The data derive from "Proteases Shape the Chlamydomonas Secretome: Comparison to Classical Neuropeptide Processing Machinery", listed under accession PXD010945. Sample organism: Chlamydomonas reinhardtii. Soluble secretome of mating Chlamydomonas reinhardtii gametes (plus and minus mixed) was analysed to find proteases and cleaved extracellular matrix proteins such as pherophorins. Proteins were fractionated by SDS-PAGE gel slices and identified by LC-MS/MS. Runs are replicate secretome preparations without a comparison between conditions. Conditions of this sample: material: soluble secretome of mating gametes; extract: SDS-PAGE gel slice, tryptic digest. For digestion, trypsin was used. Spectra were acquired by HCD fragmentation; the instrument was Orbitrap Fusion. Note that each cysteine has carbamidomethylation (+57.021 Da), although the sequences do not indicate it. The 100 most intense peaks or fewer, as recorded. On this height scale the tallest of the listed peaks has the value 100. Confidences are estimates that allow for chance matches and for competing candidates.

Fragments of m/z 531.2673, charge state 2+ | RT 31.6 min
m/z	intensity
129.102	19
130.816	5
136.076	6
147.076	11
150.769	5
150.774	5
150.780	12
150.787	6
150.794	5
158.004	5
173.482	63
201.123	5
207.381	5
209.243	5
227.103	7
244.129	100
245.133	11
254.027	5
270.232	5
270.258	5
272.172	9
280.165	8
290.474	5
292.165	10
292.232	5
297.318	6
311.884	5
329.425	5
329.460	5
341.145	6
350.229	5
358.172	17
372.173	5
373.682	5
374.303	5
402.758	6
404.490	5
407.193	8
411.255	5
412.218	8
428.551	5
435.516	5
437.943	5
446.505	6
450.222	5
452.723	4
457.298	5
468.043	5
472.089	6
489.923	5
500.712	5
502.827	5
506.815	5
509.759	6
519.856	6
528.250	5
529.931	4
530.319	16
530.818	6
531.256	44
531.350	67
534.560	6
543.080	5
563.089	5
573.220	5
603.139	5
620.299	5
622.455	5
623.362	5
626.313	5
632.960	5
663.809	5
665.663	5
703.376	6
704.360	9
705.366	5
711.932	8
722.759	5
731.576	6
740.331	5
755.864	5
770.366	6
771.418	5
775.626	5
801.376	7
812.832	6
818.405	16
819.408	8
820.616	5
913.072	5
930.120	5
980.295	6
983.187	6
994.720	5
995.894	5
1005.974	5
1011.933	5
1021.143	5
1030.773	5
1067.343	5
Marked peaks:
* 136.076 = Imm-Y
* 147.076 = y1
* 227.103 = y2-NH3
* 244.129 = y2
* 245.133 = y2 isotope
* 292.165 = b2
* 341.145 = y3-NH3
* 358.172 = y3
* 407.193 = b3
* 412.218 = int. PTVN
* 704.360 = b6
* 705.366 = b6 isotope
* 770.366 = y7
* 801.376 = b7-NH3
* 818.405 = b7
* 819.408 = b7 isotope
Possible peptides:
- YKDPTVNPQ (99%)
Elemental formula: C47H72N12O16
Share of listed intensity explained: 27%
Protein: NADP-dependent oxidoreductase domain-containing protein (CHLRE_10g461900v5, A0A2K3DBZ5)